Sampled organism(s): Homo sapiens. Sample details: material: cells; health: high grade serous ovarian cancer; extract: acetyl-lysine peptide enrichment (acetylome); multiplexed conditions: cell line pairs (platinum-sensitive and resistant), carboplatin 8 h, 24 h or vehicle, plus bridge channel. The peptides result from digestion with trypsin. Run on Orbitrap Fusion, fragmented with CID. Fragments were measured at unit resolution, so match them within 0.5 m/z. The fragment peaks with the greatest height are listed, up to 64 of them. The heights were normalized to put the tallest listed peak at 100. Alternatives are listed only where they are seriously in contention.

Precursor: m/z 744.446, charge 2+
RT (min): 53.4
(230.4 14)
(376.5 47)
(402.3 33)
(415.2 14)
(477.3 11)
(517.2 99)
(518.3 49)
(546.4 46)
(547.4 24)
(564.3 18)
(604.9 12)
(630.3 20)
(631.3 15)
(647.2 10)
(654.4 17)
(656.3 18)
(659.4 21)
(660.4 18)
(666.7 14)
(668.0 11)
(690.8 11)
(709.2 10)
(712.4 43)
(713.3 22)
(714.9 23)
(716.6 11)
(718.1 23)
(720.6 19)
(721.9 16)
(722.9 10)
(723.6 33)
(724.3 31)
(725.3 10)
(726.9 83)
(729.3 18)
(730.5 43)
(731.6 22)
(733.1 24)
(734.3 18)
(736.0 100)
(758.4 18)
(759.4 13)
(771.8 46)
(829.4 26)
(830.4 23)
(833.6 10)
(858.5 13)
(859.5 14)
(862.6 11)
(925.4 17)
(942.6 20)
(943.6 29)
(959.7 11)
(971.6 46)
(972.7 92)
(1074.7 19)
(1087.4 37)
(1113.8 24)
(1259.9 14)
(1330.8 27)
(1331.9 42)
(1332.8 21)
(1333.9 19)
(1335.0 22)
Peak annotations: y(2) at 546.4, y(3) at 659.4, y(4) at 730.5, y(5) at 858.5, y(6) at 971.6, b(2) at 402.3, b(3) at 517.2, b(4) at 630.3, b(5) at 758.4, b(6) at 829.4, b(7) at 942.6, b(7)-NH3 at 925.4, y(4) iso1 at 731.6
Match: (tmt)-GDDLQAIK(ac)K(tmt), 0.99
PTMs: a TMT 6/10/11-plex tag on the N-terminus, acetylation on K8 and a TMT 6/10/11-plex tag on K9
Cleavages seen: 6 of 8
Organism: Homo sapiens
Residues whose order the peaks leave open: G1-D2, K8-K9